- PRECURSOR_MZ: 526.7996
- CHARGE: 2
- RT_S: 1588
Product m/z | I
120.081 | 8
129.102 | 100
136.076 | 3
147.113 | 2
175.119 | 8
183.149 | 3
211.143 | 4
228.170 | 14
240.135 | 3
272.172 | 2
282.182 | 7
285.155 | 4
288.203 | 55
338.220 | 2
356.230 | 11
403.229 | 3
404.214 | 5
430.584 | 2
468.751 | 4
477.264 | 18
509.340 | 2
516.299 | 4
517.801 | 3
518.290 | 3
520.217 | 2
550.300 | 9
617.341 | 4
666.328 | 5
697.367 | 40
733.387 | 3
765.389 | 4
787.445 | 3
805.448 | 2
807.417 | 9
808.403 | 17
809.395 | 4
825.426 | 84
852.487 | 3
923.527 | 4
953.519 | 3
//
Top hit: VKQFFDLR (99%)
Chemical formula: C50H77N13O12 | Calculated monoisotopic mass: 1051.5815 Da | Precursor error: +3.0 ppm | Intensity explained: 64% | Backbone bonds with an ion: 7 of 7 | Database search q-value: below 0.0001 | Protein's organism: Akkermansia muciniphila | Precursor neutral mass: 1051.585 Da | Order not fixed by the main ion series: none
Peak identities: y1 175.119 | y2 288.203 | y3 403.229 | y4 550.300 | y5 697.367 | y6 825.426 | y7 953.519 | y7^2 477.264 | b2 228.170 | b3 356.230 | b6 765.389 | y6-H2O 807.417 | y6-NH3 808.403 | y6-H2O^2 404.214 | y7-NH3^2 468.751 | b2-NH3 211.143 | b3-H2O 338.220 | precursor-NH3^2 518.290 | F immonium 120.081

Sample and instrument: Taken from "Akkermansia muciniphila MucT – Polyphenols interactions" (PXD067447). Species sampled: Akkermansia muciniphila ATCC BAA-835. Sample conditions: strain: MucT (ATCC BAA-835); material: cells; medium: basal medium; treatment: vehicle control; time: 12 h. The proteins were cleaved with trypsin. Instrument and fragmentation method: Orbitrap Exploris 480, HCD.